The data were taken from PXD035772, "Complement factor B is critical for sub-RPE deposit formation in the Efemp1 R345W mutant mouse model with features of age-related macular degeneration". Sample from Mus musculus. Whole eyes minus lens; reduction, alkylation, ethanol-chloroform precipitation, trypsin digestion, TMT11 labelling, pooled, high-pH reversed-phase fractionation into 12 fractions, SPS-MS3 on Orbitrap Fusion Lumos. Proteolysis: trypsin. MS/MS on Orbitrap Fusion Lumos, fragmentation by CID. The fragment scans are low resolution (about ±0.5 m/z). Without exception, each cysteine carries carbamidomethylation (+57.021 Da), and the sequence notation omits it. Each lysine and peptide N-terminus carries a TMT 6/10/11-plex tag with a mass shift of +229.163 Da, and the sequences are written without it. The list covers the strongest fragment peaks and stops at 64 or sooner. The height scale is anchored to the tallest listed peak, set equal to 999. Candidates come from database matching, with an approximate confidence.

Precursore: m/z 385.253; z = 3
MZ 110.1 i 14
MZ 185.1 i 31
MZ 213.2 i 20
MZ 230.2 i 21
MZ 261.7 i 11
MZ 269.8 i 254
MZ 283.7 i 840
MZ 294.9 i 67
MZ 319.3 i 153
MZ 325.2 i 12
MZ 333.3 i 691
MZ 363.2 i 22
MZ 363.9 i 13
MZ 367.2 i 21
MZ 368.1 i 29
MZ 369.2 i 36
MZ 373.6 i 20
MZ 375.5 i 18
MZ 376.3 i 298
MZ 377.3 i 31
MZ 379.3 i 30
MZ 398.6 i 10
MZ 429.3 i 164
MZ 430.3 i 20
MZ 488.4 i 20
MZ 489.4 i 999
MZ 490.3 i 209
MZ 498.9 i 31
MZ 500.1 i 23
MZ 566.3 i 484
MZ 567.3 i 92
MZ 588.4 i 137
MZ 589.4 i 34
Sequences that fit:
- GAAHVIK	99%
Modified residues: only the fixed ones | Chemical formula: C47[13C]8H94N12[15N]2O12 | Theoretical neutral mass: 1152.7385 Da | Intensity explained: 85% | Bond coverage: 4 of 6 | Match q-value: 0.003 | Protein: Rho GTPase-activating protein 32 (Arhgap32, Q811P8) | Organism: Mus musculus | Order taken from the database: G1-A3
Fragment ions: 283.7 = b4++; 294.9 = y3++; 333.3 = b5++; 363.2 = y4++; 376.3 = y1; 377.3 = y1 iso1; 379.3 = parent-H2O+++; 429.3 = b3; 430.3 = b3 iso1; 489.4 = y2; 490.3 = y2 iso1; 566.3 = b4; 567.3 = b4 iso1; 588.4 = y3; 589.4 = y3 iso1